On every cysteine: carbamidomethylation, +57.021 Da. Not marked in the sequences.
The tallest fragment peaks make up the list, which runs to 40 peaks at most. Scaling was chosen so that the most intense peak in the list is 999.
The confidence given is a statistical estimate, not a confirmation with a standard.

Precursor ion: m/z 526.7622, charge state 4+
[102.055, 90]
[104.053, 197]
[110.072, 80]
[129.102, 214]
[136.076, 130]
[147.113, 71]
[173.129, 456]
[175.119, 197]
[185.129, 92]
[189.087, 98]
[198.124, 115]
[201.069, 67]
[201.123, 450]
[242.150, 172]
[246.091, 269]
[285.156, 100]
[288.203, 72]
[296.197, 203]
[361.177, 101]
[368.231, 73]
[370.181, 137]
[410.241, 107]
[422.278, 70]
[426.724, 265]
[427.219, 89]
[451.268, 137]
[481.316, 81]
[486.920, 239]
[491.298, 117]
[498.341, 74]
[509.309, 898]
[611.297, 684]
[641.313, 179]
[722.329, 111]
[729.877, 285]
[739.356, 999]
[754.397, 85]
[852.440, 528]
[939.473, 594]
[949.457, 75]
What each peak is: y(1) = 175.119; y(6) = 641.313; y(7) = 754.397; y(13) 2+ = 729.877; y(13) 3+ = 486.920; b(2) = 246.091; imm E = 102.055; imm M = 104.053; imm H = 110.072
Ranking: {"MNLASEPQ[Deamidated]EVLHIGSAHNR": "favoured, 75%"}
Precursor neutral mass: 2103.020 Da

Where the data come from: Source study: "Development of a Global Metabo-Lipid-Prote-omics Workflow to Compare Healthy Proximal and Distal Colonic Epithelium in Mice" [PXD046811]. Species sampled: Mus musculus. Sample details: genotype: wild type; health: healthy. Digestion: trypsin. Instrument: Q Exactive HF-X (fragmentation by HCD).